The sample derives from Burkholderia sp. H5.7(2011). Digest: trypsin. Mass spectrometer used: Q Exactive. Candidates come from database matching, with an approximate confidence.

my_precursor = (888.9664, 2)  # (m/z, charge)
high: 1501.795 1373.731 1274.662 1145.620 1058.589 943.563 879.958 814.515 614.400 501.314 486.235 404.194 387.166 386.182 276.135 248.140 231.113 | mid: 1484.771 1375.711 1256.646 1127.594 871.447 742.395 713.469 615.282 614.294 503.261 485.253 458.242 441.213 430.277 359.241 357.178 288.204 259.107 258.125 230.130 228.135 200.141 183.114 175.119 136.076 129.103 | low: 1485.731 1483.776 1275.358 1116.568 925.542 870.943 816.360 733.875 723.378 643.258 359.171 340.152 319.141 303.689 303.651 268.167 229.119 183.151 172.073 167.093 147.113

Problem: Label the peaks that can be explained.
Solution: 175.119 y(1) | 200.141 int. QV-CO | 228.135 int. QV | 229.119 int. VE | 248.140 a(2) | 258.125 b(2)-H2O | 259.107 b(2)-NH3 | 276.135 b(2) | 288.204 y(2) | 357.178 int. QVE | 359.241 y(3) | 386.182 b(3)-H2O | 387.166 b(3)-NH3 | 404.194 b(3) | 430.277 y(4) | 485.253 b(4)-H2O | 486.235 b(4)-NH3 | 501.314 y(5) | 503.261 b(4) | 614.294 b(5)-H2O | 614.400 y(6) | 615.282 b(5)-NH3 | 713.469 y(7) | 742.395 y(14)-H2O++ | 814.515 y(8) | 816.360 b(7)-H2O | 879.958 precursor-H2O++ | 925.542 y(9)-H2O | 943.563 y(9) | 1058.589 y(10) | 1145.620 y(11) | 1256.646 y(12)-H2O | 1274.662 y(12) | 1373.731 y(13) | 1483.776 y(14)-H2O | 1484.771 y(14)-NH3 | 1501.795 y(14)

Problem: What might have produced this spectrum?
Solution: QFQVESDETVLAAALR
Posterior probability: 0.99
Other possibilities: none